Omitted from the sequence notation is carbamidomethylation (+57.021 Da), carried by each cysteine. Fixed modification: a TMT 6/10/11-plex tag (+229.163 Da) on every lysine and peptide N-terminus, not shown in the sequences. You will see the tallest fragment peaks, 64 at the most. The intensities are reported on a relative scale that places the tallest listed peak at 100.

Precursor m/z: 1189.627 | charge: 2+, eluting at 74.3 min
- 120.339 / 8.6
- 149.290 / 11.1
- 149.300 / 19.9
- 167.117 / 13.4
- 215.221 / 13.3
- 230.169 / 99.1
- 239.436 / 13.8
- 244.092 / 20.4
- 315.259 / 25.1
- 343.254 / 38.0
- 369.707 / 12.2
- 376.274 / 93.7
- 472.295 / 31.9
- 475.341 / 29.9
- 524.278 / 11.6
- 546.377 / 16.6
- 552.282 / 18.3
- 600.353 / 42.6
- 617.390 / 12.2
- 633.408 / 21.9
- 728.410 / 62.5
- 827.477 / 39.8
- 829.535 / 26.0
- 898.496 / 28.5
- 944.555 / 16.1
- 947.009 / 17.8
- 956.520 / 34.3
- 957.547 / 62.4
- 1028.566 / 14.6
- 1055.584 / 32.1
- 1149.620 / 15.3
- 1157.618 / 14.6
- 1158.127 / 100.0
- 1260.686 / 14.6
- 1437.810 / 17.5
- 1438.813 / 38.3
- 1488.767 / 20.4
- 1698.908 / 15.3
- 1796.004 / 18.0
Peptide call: IEQQVEVEADDM(+15.99)ISAVK [high]
PTMs: oxidation on M12
Formula: C96[13C]8H174N22[15N]2O36S
Cleavages seen: 11 of 16
Source protein: Tyrosine-protein kinase BAZ1B (Baz1b, Q9Z277)
Taxon: Mus musculus
Neutral mass: 2377.239 Da
Ion assignments: 376.274 is y1 | 475.341 is y2 | 546.377 is y3 | 633.408 is y4 | 343.254 is b1 | 472.295 is b2 | 600.353 is b3 | 728.410 is b4 | 827.477 is b5 | 956.520 is b6 | 1055.584 is b7 | 829.535 is y6-CH4SO | 944.555 is y7-CH4SO | 315.259 is a1 | 1157.618 is precursor-CH4SO²⁺ | 230.169 is cleaved tag

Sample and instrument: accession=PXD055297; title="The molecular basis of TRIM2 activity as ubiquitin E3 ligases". The study covers Homo sapiens and Mus musculus. Conditions of this sample: method: TMT isobaric labelling, high pH reversed-phase fractionation, nanoLC-MS/MS DDA; fraction: fraction 7. Digest: trypsin. Dissociation method: HCD.